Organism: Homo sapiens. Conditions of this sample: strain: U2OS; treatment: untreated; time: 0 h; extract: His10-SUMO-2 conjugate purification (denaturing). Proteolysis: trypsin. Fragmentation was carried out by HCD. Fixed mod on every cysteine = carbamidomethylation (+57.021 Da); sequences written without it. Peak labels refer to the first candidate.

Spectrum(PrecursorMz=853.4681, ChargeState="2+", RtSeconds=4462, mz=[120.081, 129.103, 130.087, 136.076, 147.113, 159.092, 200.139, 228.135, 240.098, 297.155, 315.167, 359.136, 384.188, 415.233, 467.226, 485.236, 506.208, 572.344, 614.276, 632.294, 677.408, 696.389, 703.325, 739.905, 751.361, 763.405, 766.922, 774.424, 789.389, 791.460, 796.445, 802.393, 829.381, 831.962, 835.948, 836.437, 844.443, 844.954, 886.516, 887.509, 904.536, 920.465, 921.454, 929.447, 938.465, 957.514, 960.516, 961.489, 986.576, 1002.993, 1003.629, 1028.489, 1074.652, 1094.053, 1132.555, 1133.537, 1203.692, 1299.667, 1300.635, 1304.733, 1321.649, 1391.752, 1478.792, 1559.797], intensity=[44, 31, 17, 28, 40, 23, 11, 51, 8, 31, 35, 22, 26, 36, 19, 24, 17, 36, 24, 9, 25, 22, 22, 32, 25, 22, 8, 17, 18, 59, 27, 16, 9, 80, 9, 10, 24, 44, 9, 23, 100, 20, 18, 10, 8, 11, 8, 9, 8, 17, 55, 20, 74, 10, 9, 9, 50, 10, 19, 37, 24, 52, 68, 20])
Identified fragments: 120.08 -> F immonium, 129.10 -> y1-H2O, 130.09 -> y1-NH3, 147.11 -> y1, 200.14 -> a2, 228.14 -> b2, 297.16 -> b3-H2O, 315.17 -> b3, 384.19 -> b4-H2O, 485.24 -> b5-H2O, 614.28 -> b6-H2O, 632.29 -> b6, 677.41 -> y5, 696.39 -> y12 2+, 703.33 -> b7, 739.91 -> y13 2+, 774.42 -> y6-NH3, 791.46 -> y6, 796.45 -> y14 2+, 802.39 -> b8, 844.95 -> parent-NH3 2+, 887.51 -> y7-NH3, 904.54 -> y7, 986.58 -> y8-NH3, 1074.65 -> y9, 1203.69 -> y10, 1299.67 -> b12, 1304.73 -> y11, 1391.75 -> y12, 1478.79 -> y13, 1559.80 -> b14
Best hit: [Carbamyl]-AISSTEAVLNNRFIK, very strong, 99%
Modified residues: carbamylation on the N-terminus
Intensity explained: 62%
Backbone bonds with an ion: 12 of 14
Measured neutral mass: 1704.922 Da
Order taken from the database: N11-R12, F13-I14